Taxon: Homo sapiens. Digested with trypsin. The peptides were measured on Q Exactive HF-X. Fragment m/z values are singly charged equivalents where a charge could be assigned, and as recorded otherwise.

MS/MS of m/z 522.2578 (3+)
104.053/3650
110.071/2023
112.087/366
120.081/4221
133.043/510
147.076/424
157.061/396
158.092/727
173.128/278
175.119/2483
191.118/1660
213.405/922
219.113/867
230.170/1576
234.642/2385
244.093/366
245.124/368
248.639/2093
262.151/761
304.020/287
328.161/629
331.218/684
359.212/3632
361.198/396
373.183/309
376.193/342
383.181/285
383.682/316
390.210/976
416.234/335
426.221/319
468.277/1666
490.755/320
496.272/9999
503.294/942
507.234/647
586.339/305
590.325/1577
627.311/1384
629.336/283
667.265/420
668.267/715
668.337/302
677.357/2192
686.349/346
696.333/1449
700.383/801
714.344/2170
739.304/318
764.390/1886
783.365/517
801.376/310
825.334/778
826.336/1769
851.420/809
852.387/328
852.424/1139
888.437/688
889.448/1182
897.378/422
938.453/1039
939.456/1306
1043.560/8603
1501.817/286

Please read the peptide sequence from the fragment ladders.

The 3+ precursor at m/z 522.2578 corresponds to a neutral mass of 1563.752 Da.

y series, C-terminal residue first, counted from water plus a proton (19.018):
y1 175.119: +156.101 = R
y2 262.151: +87.032 = S
y3 390.210: +128.059 = Q
y4 503.294: +113.084 = L/I
y5 590.325: +87.031 = S
y6 677.357: +87.032 = S
y7 764.390: +87.033 = S
y8 851.420: +87.030 = S
y9 938.453: +87.033 = S
What is left from the last y ion to MH+: 626.31 = an open gap

From a start of one proton (1.007), the b ions read from the N-terminal end:
b1 359.212: +358.205 = E with the terminal +229.16
b2 496.272: +137.060 = H
b3 627.311: +131.039 = M
b4 714.344: +87.033 = S
b5 801.376: +87.032 = S

[TMT6plex]-EHMSSSSSLQSR matches; calculated mass 1563.751 Da. The ladders do not distinguish L from I.

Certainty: secure
Labelled peaks: 104.053 (immonium M), 110.071 (immonium H), 112.087 (immonium R-17), 158.092 (y1-17), 175.119 (y1), 230.170 (tag ion), 245.124 (y2-17), 248.639 (b2^2+), 262.151 (y2), 331.218 (a1), 359.212 (b1), 373.183 (y3-17), 390.210 (y3), 468.277 (a2), 496.272 (b2), 503.294 (y4), 590.325 (y5), 627.311 (b3), 677.357 (y6), 686.349 (a4), 696.333 (b4-18), 714.344 (b4), 764.390 (y7), 783.365 (b5-18), 801.376 (b5), 851.420 (y8), 938.453 (y9)